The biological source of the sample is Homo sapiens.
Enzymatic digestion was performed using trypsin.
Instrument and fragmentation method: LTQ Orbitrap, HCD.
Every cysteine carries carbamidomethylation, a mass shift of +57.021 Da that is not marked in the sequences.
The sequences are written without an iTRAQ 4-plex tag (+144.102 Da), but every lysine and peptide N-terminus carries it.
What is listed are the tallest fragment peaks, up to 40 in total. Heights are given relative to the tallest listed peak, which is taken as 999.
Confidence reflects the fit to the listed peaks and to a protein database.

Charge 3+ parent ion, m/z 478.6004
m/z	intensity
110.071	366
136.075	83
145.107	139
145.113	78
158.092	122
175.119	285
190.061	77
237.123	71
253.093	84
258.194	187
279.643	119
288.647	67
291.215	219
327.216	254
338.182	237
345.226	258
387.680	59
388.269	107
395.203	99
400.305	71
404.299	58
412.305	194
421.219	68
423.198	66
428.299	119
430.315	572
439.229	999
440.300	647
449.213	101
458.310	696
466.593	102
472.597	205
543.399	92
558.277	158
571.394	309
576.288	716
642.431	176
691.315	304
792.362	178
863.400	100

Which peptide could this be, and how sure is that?
LSIIATDHTYR
Confidence: secure
Competing matches: n/a

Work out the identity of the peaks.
[(110.071, "immonium H"), (136.075, "immonium Y"), (145.107, "tag ion"), (158.092, "y1-NH3"), (175.119, "y1"), (253.093, "DH internal"), (258.194, "b1"), (279.643, "y4-H2O++"), (288.647, "y4++"), (327.216, "b2-H2O"), (338.182, "y2"), (345.226, "b2"), (387.680, "y6-H2O++"), (421.219, "y3-H2O"), (423.198, "y7-H2O++"), (430.315, "a3"), (439.229, "y3"), (440.300, "b3-H2O"), (458.310, "b3"), (472.597, "precursor-H2O+++"), (543.399, "a4"), (558.277, "y4-H2O"), (571.394, "b4"), (576.288, "y4"), (642.431, "b5"), (691.315, "y5"), (792.362, "y6"), (863.400, "y7")]

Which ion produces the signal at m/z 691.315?
The ion y5 gives the peak at m/z 691.315; it corresponds to the last 5 residues (DHTYR), charge 1+.

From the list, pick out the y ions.
y1, y2, y3, y4, y5, y6 and y7.

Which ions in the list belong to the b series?
b1, b2, b3, b4 and b5.